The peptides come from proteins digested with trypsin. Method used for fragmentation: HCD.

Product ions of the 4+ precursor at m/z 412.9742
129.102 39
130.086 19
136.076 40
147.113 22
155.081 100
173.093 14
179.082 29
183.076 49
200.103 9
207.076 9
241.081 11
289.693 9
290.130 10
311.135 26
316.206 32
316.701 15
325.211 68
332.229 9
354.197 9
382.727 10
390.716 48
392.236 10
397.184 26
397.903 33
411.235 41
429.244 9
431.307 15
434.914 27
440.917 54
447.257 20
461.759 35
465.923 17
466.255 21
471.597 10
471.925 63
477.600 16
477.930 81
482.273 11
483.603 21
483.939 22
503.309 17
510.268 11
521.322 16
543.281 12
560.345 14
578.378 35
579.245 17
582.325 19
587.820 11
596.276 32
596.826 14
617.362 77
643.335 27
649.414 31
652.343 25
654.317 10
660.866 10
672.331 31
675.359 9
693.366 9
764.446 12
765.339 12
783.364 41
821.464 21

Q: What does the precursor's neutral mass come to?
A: 1647.868 Da, obtained as 4 × (m/z − 1.00728).

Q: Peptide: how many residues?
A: 14 residues in total.

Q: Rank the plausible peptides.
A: EAQERLTGDAFRKK, 99%

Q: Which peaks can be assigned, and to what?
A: 129.102 [y1-H2O], 130.086 [y1-NH3], 147.113 [y1], 173.093 [a2], 183.076 [b2-H2O], 289.693 [y4(2+)], 311.135 [b3-H2O], 316.701 [y5-NH3(2+)], 325.211 [y5(2+)], 382.727 [y6(2+)], 397.903 [y10(3+)], 411.235 [y7(2+)], 431.307 [y3], 440.917 [y11(3+)], 461.759 [y8(2+)], 483.603 [y12(3+)], 483.939 [y12(3+) 13C], 503.309 [int(AFRK)], 578.378 [y4], 596.276 [b5-H2O], 649.414 [y5], 660.866 [y11(2+)], 764.446 [y6], 821.464 [y7]

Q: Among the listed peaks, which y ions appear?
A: y1, y3, y4, y5, y6, y7, y8, y10, y11 and y12.

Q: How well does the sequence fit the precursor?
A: -1.0 ppm, based on a calculated m/z of 412.9746.

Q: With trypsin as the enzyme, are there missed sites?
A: Missed after R5, R12 and K13; count 3.

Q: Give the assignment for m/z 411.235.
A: You are looking at y7(2+) at m/z 411.235, which corresponds to the last 7 residues (GDAFRKK), charge 2+.